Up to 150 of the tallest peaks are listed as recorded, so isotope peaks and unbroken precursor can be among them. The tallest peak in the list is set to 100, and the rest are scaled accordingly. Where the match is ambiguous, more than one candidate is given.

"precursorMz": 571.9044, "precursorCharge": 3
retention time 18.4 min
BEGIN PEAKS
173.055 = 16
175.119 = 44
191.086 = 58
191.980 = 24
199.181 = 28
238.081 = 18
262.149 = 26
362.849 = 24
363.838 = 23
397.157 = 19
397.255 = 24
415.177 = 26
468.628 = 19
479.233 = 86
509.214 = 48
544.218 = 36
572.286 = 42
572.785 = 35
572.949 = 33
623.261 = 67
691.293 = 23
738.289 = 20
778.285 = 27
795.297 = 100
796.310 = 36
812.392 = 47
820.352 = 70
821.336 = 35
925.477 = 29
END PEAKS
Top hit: YNHEFEVGDNSC(+57.02)SR
Estimated probability: 99%
Other candidates: -
Theoretical neutral mass: 1712.6849 Da
Share of listed intensity explained: 42%
Order not shown by the fragments: Y1-H3, E6-V7, S11-C12
Marked peaks:
175.119,y1 +R
262.149,y2 +S
509.214,y4 +SC(+57.02)
623.261,y5 +N
738.289,y6 +D
795.297,y7 +G
415.177,b3 +YNH
544.218,b4 +E
691.293,b5 +F
778.285,y7-NH3
397.157,b3-H2O
173.055,internal-GD

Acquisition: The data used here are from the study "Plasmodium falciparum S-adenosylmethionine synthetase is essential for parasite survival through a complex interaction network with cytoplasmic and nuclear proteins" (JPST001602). Conditions of this sample: organism: Plasmodium falciparum; strain: NF54; extract: streptavidin pull-down of biotinylated proteins; method: nanoLC-MS/MS Orbitrap Exploris 480 DDA positive mode. Peptides were generated by digestion with trypsin. Acquired with HCD fragmentation.